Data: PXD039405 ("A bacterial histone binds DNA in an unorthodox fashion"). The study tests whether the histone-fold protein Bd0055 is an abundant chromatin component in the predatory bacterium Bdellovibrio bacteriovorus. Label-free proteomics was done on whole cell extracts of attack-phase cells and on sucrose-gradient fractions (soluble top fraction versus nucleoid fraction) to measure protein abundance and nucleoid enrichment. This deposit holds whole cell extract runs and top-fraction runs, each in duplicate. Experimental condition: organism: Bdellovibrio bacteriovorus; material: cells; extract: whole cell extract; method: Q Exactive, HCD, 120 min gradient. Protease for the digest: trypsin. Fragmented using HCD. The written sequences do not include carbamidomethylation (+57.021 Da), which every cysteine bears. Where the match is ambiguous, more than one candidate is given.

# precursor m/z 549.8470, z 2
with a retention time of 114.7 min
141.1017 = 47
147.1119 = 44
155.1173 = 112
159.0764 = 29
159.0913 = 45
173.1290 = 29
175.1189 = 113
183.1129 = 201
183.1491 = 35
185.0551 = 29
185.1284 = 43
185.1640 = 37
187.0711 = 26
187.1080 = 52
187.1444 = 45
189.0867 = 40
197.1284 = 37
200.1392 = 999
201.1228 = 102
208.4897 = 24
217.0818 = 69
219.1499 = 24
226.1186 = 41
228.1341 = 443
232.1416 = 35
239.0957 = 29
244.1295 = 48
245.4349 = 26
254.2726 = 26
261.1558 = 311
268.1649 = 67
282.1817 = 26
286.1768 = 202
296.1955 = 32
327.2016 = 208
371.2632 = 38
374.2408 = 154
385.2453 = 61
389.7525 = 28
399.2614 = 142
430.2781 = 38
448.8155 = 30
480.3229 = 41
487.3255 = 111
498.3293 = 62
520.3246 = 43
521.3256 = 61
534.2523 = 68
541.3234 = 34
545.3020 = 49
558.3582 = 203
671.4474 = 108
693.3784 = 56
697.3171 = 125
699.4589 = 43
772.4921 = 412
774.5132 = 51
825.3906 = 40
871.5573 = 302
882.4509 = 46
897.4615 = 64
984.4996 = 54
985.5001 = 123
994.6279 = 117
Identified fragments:
- 147.11: y1
- 173.13: internal VT-CO
- 183.11: internal VT-H2O
- 185.13: internal LA
- 200.14: a2
- 201.12: internal VT
- 228.13: b2
- 244.13: y2-NH3
- 261.16: y2
- 268.16: internal TLA-H2O
- 286.18: internal TLA
- 327.20: b3
- 374.24: y3
- 385.25: internal VTLA
- 399.26: internal TLAL
- 487.33: y4
- 558.36: y5
- 671.45: y6
- 772.49: y7
- 871.56: y8
Interpretation: NLVTLALINK
Est. probability: 99%
Elemental formula: C50H91N13O14
Calculated monoisotopic mass: 1097.6808 Da
Share of listed intensity explained: 66%
Bonds covered: 8 of 9
Observed mass: 1097.679 Da
Order not fixed by the main ion series: N1-L2